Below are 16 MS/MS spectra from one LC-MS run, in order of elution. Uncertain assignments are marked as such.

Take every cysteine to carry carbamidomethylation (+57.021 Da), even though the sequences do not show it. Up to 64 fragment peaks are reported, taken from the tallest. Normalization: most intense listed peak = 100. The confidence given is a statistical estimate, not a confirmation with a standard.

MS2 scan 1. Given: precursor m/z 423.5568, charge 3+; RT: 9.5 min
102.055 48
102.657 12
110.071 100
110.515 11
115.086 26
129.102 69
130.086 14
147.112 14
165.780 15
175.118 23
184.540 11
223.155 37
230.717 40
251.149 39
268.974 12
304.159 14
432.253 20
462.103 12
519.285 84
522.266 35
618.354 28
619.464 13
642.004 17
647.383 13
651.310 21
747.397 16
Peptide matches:
* HIAAEEVSKER, probability 99%
Calculated mass: 1267.6521 Da
Explained intensity: 63%
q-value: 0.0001
Fragment matches: 102.055 [immonium E] | 110.071 [immonium H] | 175.118 [y1] | 223.155 [a2] | 251.149 [b2] | 304.159 [y2] | 432.253 [y3] | 519.285 [y4] | 522.266 [b5] | 618.354 [y5] | 651.310 [b6] | 747.397 [y6]

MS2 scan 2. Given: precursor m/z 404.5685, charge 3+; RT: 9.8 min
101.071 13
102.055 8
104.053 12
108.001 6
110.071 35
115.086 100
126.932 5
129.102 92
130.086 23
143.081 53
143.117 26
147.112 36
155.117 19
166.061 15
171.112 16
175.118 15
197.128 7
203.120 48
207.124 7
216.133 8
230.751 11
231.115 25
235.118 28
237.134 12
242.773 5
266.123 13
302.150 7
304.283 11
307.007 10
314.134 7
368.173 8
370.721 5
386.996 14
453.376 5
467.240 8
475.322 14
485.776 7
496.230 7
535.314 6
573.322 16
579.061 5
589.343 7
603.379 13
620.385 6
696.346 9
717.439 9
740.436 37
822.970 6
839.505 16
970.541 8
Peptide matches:
* AAVMVHQLSKK, probability 99%
Calculated mass: 1210.6856 Da
Explained intensity: 74%
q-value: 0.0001
Fragment matches: 101.071 [immonium Q] | 104.053 [immonium M] | 110.071 [immonium H] | 115.086 [a2] | 129.102 [y1-H2O] | 130.086 [y1-NH3] | 143.081 [b2] | 143.117 [int. AV-CO] | 147.112 [y1] | 171.112 [int. AV] | 203.120 [int. VM-CO] | 216.133 [int. SK] | 231.115 [int. VM] | 237.134 [int. VH] | 266.123 [int. HQ] | 302.150 [int. AVM] | 368.173 [int. MVH] | 370.721 [y6++] | 467.240 [int. VMVH] | 475.322 [y4] | 485.776 [y8++] | 496.230 [int. MVHQ] | 535.314 [y9++] | 603.379 [y5] | 740.436 [y6] | 839.505 [y7] | 970.541 [y8]

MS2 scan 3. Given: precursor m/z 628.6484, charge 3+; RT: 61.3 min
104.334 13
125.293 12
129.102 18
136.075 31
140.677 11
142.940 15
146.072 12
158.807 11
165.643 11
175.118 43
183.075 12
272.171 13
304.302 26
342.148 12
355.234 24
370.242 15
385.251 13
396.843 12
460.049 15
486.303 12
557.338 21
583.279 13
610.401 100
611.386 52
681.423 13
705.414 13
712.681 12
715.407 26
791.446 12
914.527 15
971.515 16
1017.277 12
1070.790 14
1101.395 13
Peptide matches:
* NGNGGPGPYVGQAGTATLPR, probability 90%
Calculated mass: 1882.9286 Da
Explained intensity: 26%
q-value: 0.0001
Fragment matches: 136.075 [immonium Y] | 175.118 [y1] | 272.171 [y2] | 385.251 [y3] | 486.303 [y4] | 557.338 [y5] | 715.407 [y7] | 971.515 [y10]

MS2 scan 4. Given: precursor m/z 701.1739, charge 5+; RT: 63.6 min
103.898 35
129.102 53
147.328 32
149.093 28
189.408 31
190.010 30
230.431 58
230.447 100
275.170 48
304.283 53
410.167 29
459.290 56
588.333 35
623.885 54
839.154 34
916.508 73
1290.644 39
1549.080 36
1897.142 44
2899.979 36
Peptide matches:
* PKKKPTPIQLNPAPDGSAVNGTSSAETNLEALQK, probability 60%
Fragment matches: 129.102 [y1-H2O] | 275.170 [y2] | 459.290 [y4] | 588.333 [y5] | 916.508 [y8] | 1290.644 [y12]

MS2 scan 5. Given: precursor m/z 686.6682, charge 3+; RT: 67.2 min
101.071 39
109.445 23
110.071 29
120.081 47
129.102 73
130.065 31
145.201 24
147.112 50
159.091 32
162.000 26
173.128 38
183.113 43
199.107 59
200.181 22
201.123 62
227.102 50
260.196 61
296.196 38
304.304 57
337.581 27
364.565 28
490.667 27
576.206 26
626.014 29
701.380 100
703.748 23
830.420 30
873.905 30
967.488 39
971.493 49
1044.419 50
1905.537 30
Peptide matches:
* LSLPESTESFHEPSQELK, probability 90%
Calculated mass: 2056.9953 Da
Explained intensity: 59%
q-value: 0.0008
Fragment matches: 101.071 [immonium Q] | 110.071 [immonium H] | 120.081 [immonium F] | 129.102 [y1-H2O] | 147.112 [y1] | 173.128 [a2] | 183.113 [b2-H2O] | 199.107 [int. PE-CO] | 201.123 [b2] | 227.102 [int. PE] | 260.196 [y2] | 296.196 [b3-H2O] | 701.380 [y6] | 830.420 [y7] | 967.488 [y8]

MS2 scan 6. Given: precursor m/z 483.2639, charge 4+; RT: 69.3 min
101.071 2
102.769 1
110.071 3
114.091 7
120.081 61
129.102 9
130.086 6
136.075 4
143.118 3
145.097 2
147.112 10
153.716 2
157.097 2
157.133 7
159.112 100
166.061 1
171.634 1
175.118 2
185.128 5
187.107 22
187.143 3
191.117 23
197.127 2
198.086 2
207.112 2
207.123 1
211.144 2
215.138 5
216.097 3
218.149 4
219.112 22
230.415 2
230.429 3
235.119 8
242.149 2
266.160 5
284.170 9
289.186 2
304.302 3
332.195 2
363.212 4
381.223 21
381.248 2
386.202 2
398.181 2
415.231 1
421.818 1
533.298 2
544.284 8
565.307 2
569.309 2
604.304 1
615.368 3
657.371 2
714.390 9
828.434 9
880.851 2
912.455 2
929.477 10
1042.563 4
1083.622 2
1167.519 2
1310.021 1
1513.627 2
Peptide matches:
* LAGLAADKFPHPAPYPHK, probability 90%
Calculated mass: 1929.0261 Da
Explained intensity: 40%
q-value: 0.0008
Fragment matches: 110.071 [immonium H] | 120.081 [immonium F] | 129.102 [y1-H2O] | 130.086 [y1-NH3] | 136.075 [immonium Y] | 147.112 [y1] | 157.133 [a2] | 185.128 [b2] | 191.117 [y3++] | 242.149 [b3] | 266.160 [y2-H2O] | 284.170 [y2] | 363.212 [y3-H2O] | 381.223 [y3] | 386.202 [int. AADK] | 398.181 [int. YPH] | 544.284 [y4]

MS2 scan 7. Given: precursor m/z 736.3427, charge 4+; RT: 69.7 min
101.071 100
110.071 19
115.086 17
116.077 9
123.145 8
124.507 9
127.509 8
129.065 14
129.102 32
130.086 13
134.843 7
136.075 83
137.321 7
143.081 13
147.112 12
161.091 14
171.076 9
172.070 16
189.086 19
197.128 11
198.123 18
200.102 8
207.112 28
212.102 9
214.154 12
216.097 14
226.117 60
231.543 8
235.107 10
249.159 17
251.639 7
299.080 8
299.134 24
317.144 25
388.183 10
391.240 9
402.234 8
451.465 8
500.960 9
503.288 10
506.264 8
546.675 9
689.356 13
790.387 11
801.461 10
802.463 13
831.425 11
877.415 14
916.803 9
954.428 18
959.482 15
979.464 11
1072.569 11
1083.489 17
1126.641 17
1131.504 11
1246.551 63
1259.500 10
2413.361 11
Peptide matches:
* TSQIYAQDENATHTQLYTSHFDLMK, probability 90%
Calculated mass: 2941.3552 Da
Explained intensity: 40%
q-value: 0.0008
Fragment matches: 101.071 [immonium Q] | 110.071 [immonium H] | 129.102 [y1-H2O] | 130.086 [y1-NH3] | 136.075 [immonium Y] | 147.112 [y1] | 161.091 [a2] | 171.076 [b2-H2O] | 189.086 [b2] | 299.134 [b3-H2O] | 317.144 [b3] | 391.240 [y3] | 506.264 [y4] | 790.387 [y6] | 877.415 [y7] | 1131.504 [y19-NH3++]

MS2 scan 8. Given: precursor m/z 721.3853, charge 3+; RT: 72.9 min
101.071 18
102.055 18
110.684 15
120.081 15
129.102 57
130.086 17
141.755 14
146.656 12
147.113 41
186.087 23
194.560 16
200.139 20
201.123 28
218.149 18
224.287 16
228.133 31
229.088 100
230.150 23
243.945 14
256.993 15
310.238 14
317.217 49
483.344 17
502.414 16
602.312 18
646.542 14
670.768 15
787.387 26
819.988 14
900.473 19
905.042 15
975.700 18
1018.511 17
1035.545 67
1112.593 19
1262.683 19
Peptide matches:
* TKESGVGQININDNYLVGLK, probability 90%
Calculated mass: 2161.1379 Da
Explained intensity: 45%
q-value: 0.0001
Fragment matches: 101.071 [immonium Q] | 102.055 [immonium E] | 129.102 [y1-H2O] | 130.086 [y1-NH3] | 147.113 [y1] | 230.150 [b2] | 317.217 [y3] | 602.312 [b6] | 787.387 [b8] | 900.473 [b9] | 1018.511 [y9-NH3] | 1035.545 [y9] | 1262.683 [y11]

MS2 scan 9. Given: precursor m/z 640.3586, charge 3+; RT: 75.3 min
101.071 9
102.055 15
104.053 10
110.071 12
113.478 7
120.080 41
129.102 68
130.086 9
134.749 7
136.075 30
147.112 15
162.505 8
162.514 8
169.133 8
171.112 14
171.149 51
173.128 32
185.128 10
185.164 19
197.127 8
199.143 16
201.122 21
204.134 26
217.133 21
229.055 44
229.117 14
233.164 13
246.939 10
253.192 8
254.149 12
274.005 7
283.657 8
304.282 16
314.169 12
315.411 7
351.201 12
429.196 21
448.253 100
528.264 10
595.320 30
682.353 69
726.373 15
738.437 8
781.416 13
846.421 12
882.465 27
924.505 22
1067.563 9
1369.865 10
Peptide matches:
* VVKVTPNEGLTVSFPFGK, probability 99%
Calculated mass: 1918.0564 Da
Explained intensity: 60%
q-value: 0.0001
Fragment matches: 102.055 [immonium E] | 120.080 [immonium F] | 129.102 [y1-H2O] | 130.086 [y1-NH3] | 147.112 [y1] | 171.112 [int. GL] | 171.149 [a2] | 173.128 [int. VT-CO] | 199.143 [b2] | 201.122 [int. VT] | 204.134 [y2] | 351.201 [y3] | 448.253 [y4] | 595.320 [y5] | 682.353 [y6] | 781.416 [y7] | 882.465 [y8] | 924.505 [b9]

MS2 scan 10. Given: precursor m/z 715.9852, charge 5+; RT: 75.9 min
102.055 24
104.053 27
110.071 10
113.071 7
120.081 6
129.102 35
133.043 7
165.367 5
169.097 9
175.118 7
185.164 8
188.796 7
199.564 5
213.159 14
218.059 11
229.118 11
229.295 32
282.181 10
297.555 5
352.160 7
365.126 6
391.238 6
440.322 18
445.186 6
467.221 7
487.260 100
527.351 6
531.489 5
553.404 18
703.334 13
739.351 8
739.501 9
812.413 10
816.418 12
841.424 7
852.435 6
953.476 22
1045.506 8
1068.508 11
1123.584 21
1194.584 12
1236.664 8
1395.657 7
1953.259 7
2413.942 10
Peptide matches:
* VLKVLSVCSSNKPAIVEAGGMQALGLHLTDPSQR, probability 90%
Calculated mass: 3574.8964 Da
Explained intensity: 62%
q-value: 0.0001
Fragment matches: 102.055 [immonium E] | 104.053 [immonium M] | 110.071 [immonium H] | 133.043 [immonium C(cam)] | 169.097 [int. PA] | 175.118 [y1] | 185.164 [a2] | 213.159 [b2] | 229.118 [int. VE] | 282.181 [int. PAI] | 440.322 [b4] | 467.221 [int. HLTD] | 487.260 [y4] | 553.404 [b5] | 703.334 [y6] | 739.501 [b7] | 812.413 [y15++] | 816.418 [y7] | 953.476 [y8] | 1123.584 [y10] | 1236.664 [y11]
Further peaks fit a co-eluting peptide: CGFSELYSWQR, charge 2, m/z 716.82; its peaks: 218.059 [b2] | 365.126 [b3] | 739.351 [y5] | 852.435 [y6] | 1068.508 [y8]

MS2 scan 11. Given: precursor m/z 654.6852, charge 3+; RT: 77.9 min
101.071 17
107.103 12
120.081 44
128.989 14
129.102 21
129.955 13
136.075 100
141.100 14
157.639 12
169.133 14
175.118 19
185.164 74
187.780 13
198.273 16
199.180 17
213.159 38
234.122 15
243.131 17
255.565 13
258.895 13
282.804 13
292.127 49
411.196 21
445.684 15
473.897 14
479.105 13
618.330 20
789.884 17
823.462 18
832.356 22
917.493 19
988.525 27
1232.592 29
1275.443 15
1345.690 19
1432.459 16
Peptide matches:
* LVYQIIEDAGNKGIWSR, probability 90%
Calculated mass: 1961.0371 Da
Explained intensity: 52%
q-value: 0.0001
Fragment matches: 101.071 [immonium Q] | 136.075 [immonium Y] | 175.118 [y1] | 185.164 [a2] | 213.159 [b2] | 243.131 [int. IE] | 292.127 [int. YQ] | 618.330 [y5] | 917.493 [y8] | 988.525 [y9] | 1232.592 [y11] | 1345.690 [y12]

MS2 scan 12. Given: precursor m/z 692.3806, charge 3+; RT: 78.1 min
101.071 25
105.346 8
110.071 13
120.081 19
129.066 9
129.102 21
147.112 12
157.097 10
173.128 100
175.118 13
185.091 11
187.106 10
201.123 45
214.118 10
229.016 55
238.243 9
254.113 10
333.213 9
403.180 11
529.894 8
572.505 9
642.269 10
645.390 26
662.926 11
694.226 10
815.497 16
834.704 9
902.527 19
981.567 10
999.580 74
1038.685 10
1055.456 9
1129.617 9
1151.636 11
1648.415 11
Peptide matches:
* SLSDTLVSTTAPSGIVNVSVK, probability 90%
Calculated mass: 2074.1158 Da
Explained intensity: 59%
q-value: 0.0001
Fragment matches: 129.102 [y1-H2O] | 147.112 [y1] | 157.097 [int. PS-CO] | 173.128 [a2] | 185.091 [int. PS] | 187.106 [int. VS] | 201.123 [b2] | 214.118 [int. VN] | 333.213 [y3] | 403.180 [b4] | 645.390 [y6] | 815.497 [y8] | 902.527 [y9] | 981.567 [y10-H2O] | 999.580 [y10]

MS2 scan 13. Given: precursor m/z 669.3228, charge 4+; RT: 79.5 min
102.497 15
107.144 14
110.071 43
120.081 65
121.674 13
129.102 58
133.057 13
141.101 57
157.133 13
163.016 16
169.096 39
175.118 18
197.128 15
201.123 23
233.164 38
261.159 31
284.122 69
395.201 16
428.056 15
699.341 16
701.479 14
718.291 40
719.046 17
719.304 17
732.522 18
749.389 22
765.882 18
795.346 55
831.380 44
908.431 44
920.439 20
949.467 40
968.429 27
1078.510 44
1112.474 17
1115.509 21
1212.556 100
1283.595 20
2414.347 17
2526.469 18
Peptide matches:
* TKDSTFDLPADSIAPFHICYYGR, probability 90%
Calculated mass: 2673.2533 Da
Explained intensity: 57%
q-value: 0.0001
Fragment matches: 110.071 [immonium H] | 120.081 [immonium F] | 141.101 [int. PA-CO] | 169.096 [int. PA] | 175.118 [y1] | 201.123 [int. SI] | 284.122 [int. PAD] | 395.201 [y3] | 718.291 [y5] | 795.346 [b7] | 831.380 [y6] | 908.431 [b8] | 968.429 [y7] | 1115.509 [y8] | 1212.556 [y9] | 1283.595 [y10]

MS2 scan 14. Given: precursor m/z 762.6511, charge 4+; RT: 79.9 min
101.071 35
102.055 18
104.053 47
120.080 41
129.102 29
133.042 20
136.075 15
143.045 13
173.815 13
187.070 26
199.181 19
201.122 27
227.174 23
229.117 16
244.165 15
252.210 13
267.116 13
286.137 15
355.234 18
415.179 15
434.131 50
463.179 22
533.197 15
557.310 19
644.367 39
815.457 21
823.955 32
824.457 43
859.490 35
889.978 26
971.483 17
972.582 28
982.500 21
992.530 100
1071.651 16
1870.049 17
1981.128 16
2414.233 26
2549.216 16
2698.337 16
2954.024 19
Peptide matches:
* ILQMAEGIDIGEMPSYDLVLSKPSKGQK, probability 90%
Calculated mass: 3046.5719 Da
Explained intensity: 53%
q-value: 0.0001
Fragment matches: 101.071 [immonium Q] | 102.055 [immonium E] | 104.053 [immonium M] | 129.102 [y1-H2O] | 136.075 [immonium Y] | 199.181 [a2] | 227.174 [b2] | 286.137 [int. GID] | 355.234 [b3] | 415.179 [int. EGID] | 463.179 [int. PSYD] | 557.310 [b5] | 644.367 [y6] | 815.457 [y15-NH3++] | 823.955 [y15++] | 824.457 [y15++ iso1] | 859.490 [y8] | 971.483 [b9] | 972.582 [y9] | 982.500 [y18++] | 1071.651 [y10] | 2698.337 [b25-H2O]

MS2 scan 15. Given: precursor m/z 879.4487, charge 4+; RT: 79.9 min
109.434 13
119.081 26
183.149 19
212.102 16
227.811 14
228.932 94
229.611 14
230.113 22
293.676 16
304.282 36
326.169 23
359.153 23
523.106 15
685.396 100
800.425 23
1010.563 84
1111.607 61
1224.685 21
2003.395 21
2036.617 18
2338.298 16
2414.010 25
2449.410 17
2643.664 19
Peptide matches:
* TQETMLQQRPSVFQGTNGTSVITPLDPTAQLR, probability 60%
Fragment matches: 212.102 [b2-H2O] | 230.113 [b2] | 326.169 [int. PLD] | 359.153 [b3] | 685.396 [y6] | 800.425 [y7] | 1010.563 [y9] | 1111.607 [y10] | 1224.685 [y11]

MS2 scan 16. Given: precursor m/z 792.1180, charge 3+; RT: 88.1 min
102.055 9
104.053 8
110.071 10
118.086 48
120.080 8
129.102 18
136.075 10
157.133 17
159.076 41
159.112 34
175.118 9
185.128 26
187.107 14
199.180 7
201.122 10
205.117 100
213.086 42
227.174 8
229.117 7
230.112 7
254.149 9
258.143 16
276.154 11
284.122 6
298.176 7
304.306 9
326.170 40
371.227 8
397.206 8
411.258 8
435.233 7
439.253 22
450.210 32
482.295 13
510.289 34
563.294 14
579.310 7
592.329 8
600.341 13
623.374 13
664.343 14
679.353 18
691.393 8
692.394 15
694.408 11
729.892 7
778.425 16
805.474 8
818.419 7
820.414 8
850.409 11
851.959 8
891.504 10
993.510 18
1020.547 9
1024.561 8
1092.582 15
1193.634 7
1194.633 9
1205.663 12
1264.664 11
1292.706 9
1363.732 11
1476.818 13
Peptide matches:
* LAPDLLASISNISPHLMIVIASV, probability 90%
Calculated mass: 2373.3342 Da
Explained intensity: 44%
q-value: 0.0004
Fragment matches: 104.053 [immonium M] | 110.071 [immonium H] | 118.086 [y1] | 157.133 [a2] | 185.128 [b2] | 187.107 [y2-H2O] | 205.117 [y2] | 258.143 [y3-H2O] | 276.154 [y3] | 284.122 [int. APD] | 298.176 [int. ISP] | 326.170 [int. PDL] | 371.227 [y4-H2O] | 397.206 [b4] | 435.233 [int. ISPH] | 439.253 [int. PDLL] | 482.295 [a5] | 510.289 [b5] | 592.329 [int. PHLMI] | 623.374 [b6] | 691.393 [int. PHLMIV] | 694.408 [b7]

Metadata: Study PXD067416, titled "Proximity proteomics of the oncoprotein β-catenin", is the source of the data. The sample under study is from Homo sapiens. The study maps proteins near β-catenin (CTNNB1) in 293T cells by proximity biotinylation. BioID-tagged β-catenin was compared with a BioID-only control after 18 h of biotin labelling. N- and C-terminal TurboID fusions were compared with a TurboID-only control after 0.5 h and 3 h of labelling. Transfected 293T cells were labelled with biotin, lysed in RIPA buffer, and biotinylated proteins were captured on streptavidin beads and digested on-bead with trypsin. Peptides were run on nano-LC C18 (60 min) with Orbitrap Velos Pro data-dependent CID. The sample: strain: HEK293T; material: cells, streptavidin pull-down of biotinylated proteins; treatment: biotin; dose: 500 µM biotin; time: 0.5 h biotin labelling; medium: DMEM with 10% fetal bovine serum. The peptides come from proteins digested with trypsin. The measurements used LTQ Orbitrap Velos as the mass spectrometer and HCD for fragmentation.